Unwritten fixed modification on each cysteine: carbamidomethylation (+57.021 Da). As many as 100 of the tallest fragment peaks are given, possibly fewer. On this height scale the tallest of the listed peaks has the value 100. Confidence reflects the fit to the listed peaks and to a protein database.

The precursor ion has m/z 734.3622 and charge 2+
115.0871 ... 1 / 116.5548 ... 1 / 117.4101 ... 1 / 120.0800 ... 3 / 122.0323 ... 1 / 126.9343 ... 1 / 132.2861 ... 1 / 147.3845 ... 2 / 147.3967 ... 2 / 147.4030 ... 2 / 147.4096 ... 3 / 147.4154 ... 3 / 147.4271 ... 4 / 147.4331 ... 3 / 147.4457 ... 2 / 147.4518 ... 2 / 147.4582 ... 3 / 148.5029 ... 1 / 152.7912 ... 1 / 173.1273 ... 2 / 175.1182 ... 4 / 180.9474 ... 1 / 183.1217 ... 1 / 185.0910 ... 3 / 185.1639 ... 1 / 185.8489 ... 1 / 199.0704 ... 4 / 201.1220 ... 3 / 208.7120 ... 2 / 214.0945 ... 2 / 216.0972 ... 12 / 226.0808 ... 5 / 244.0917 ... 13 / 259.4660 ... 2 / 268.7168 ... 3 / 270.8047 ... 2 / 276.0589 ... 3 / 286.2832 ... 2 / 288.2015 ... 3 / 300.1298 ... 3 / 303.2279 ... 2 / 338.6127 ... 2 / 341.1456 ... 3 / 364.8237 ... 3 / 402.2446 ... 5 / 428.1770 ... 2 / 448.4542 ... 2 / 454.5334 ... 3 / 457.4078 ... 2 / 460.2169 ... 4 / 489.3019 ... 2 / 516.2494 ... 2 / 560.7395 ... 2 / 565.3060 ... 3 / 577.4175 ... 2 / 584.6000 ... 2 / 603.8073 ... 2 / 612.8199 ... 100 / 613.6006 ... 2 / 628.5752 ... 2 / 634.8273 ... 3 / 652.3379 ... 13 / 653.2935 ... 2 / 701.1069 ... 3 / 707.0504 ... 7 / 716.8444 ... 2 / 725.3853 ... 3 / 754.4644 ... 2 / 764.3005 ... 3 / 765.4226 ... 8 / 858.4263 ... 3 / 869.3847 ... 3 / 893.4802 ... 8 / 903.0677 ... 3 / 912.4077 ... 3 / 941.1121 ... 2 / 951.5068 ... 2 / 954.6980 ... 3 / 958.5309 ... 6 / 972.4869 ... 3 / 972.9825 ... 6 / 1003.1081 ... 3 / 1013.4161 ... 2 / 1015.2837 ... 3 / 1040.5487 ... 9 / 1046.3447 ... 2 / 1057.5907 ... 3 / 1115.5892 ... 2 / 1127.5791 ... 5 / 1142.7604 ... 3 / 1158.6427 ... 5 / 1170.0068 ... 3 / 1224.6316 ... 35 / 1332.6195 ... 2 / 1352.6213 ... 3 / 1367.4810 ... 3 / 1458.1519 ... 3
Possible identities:
- NEPSFQLSYGGLR: 0.99
PTMs: none; Formula: C65H98N18O21; Calculated monoisotopic mass: 1466.7154 Da; Mass error: -3.8 ppm; Matched intensity: 56%; Observed mass: 1466.710 Da
Fragment matches: {"immonium F": 120.0800, "int LS-CO": 173.1273, "y1": 175.1182, "int PS": 185.0910, "int LS": 201.1220, "a2": 216.0972, "b2-H2O": 226.0808, "b2": 244.0917, "y2": 288.2015, "b3": 341.1456, "y4": 402.2446, "b4": 428.1770, "int PSFQ": 460.2169, "y5": 565.3060, "y11^2": 612.8199, "y6": 652.3379, "y7": 765.4226, "y8": 893.4802, "y9": 1040.5487, "y10": 1127.5791, "y11": 1224.6316}

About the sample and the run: The sample: run type: standard. How were the ions fragmented? By HCD. Source: synthetic peptides.